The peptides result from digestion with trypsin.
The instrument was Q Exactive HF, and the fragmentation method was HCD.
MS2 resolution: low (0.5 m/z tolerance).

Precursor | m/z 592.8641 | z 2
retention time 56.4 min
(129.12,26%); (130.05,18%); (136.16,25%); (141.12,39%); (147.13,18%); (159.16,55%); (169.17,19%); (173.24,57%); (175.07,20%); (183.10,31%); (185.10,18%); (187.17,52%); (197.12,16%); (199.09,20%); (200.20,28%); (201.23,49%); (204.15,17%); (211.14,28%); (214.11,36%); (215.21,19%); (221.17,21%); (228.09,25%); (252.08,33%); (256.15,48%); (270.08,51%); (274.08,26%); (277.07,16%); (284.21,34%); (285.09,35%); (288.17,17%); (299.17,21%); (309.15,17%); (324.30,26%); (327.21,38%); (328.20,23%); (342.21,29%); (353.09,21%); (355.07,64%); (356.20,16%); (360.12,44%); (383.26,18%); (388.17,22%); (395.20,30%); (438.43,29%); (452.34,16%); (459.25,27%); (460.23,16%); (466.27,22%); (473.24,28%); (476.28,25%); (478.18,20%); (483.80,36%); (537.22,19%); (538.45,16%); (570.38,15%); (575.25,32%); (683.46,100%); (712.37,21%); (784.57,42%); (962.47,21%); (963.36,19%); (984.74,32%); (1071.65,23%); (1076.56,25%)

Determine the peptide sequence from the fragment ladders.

Precursor at m/z 592.8641 and 2+, hence neutral mass 1183.714 Da.

The y-ion series, read from the C-terminus, with a start of 19.018 (water plus a proton):
y1 147.13: +128.11 = K/Q
y? 360.12: +212.99 = possibly G + R, or N + V (order not shown)
y? 473.24: +113.12 = L/I
y? 683.46: +210.22 = possibly L/I + P (order not shown)
y? 784.57: +101.11 = T
y? 984.74: +200.17 = possibly A + E, or L/I + S, or T + V (order not shown)
y? 1071.65: +86.91 = S
From: last y ion; to: whole peptide (MH+); difference: 113.07 = L/I

b series (read from the N-terminus; start 1.007, a proton):
b2 201.23: +200.22 = possibly A + E, or L/I + S, or T + V (order not shown)
b3 288.17: +86.94 = S
b? 712.37: +424.20 = a gap (residues unknown)

Across the two ladders, b 288.17 to the complement of y 784.57: 112.99 = L/I

Reading, N- to C-terminus: LSSLT[210.22 Da]L[212.99 Da](K/Q) (unresolved stretches are given as masses). Read L as L or I.

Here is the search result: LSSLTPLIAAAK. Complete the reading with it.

- PL: calculated 210.137, observed 210.22
- AAA: calculated 213.111, observed 212.99
The whole peptide comes to 1183.718 Da, against 1183.714 measured.

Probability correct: 99%
Matched peaks: 683.46 is y7+; 173.24 is a2+; 270.08 is b3-H2O+; 201.23 is b2+; 360.12 is y4+; 784.57 is y8+; 984.74 is y10+; 183.10 is b2-H2O+; 342.21 is y4-H2O+ or y7++; 473.24 is y5+; 200.20 is y2-H2O+; 129.12 is y1-H2O+; 1071.65 is y11+; 712.37 is b7+; 383.26 is b4-H2O+; 147.13 is y1+; 288.17 is b3+